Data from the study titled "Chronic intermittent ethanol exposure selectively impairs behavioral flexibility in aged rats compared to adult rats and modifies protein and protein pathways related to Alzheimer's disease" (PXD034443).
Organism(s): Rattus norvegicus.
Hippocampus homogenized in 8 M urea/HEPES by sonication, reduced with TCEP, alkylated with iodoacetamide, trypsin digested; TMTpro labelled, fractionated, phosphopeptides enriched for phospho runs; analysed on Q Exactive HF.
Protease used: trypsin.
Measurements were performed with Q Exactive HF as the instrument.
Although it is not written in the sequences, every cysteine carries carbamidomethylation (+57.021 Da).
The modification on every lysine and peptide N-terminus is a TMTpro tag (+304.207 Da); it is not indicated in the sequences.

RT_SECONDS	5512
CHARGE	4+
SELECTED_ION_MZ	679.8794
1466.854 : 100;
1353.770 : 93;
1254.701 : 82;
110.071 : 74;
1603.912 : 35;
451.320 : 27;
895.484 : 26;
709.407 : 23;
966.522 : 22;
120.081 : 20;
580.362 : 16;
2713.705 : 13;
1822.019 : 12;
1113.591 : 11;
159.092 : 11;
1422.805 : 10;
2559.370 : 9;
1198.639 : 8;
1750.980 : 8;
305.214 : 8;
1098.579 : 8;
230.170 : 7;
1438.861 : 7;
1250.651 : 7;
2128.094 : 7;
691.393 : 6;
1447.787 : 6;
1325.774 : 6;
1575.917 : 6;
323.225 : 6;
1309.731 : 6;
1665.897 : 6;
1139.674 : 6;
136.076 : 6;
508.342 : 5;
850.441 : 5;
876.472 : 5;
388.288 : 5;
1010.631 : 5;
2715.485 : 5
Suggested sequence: KCIEDVIHFAWEEK
Reliability: 99%
Modified residues: only the fixed ones | Elemental formula: C106[13C]21H197N23[15N]6O33S | Calculated monoisotopic mass: 2715.4876 Da | Error: +0.3 ppm | Intensity explained: 84% | Observed mass: 2715.488 Da
Peaks accounted for: 110.071 (imm(H)), 120.081 (imm(F)), 159.092 (imm(W)), 305.214 (cleaved tag), 451.320 (y1), 580.362 (y2), 691.393 (y3-H2O), 709.407 (y3), 895.484 (y4), 966.522 (y5), 1010.631 (b3), 1113.591 (y6), 1139.674 (b4), 1250.651 (y7), 1254.701 (b5), 1325.774 (a6), 1353.770 (b6), 1438.861 (a7), 1466.854 (b7), 1575.917 (a8), 1603.912 (b8), 1750.980 (b9), 1822.019 (b10)